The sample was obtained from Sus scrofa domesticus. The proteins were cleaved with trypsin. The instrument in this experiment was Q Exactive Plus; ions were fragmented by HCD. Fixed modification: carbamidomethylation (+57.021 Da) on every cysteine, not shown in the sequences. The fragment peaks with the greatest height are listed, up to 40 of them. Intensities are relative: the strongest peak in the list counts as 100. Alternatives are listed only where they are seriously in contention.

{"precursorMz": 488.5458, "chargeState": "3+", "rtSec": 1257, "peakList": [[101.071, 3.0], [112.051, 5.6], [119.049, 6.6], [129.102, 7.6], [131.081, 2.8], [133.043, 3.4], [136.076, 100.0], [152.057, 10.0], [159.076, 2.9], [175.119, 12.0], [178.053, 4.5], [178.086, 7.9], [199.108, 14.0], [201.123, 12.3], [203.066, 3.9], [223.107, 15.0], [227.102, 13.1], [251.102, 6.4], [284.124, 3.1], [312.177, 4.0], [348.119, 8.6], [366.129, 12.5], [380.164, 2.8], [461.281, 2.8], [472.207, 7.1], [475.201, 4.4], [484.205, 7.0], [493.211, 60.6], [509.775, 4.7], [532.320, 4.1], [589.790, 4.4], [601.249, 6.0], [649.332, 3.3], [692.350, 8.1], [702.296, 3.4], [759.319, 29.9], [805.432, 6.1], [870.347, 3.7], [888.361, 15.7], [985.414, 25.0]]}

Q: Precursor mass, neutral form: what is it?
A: 1462.616 Da, which is the difference m/z − 1.00728 multiplied by 3.

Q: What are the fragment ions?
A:
m/z 131.081: int GT-28
m/z 133.043: C(cam) immonium
m/z 136.076: Y immonium
m/z 159.076: int GT
m/z 175.119: y1
m/z 199.108: int PE-28
m/z 203.066: int SD
m/z 223.107: a2
m/z 227.102: int PE
m/z 251.102: b2
m/z 284.124: int PEG
m/z 312.177: y2
m/z 348.119: b3-18
m/z 366.129: b3
m/z 380.164: y6^2
m/z 472.207: y3
m/z 484.205: y8-18^2
m/z 493.211: y8^2
m/z 601.249: y4
m/z 702.296: y5
m/z 759.319: y6
m/z 870.347: y7-18
m/z 888.361: y7
m/z 985.414: y8

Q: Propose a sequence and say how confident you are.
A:
  YSDIPEGTECHR (confidence 99%)

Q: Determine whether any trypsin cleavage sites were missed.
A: Missed sites: 0.

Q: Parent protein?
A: NADH dehydrogenase [ubiquinone] 1 alpha subcomplex subunit 11 (NDUFA11, A0A8D1UWC0), residues 9 to 20.

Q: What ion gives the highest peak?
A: At m/z 136.076 the ion is Y immonium, which denotes the immonium ion of tyrosine.

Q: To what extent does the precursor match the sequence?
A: The calculated m/z comes out at 488.5455, for an error of +0.6 ppm.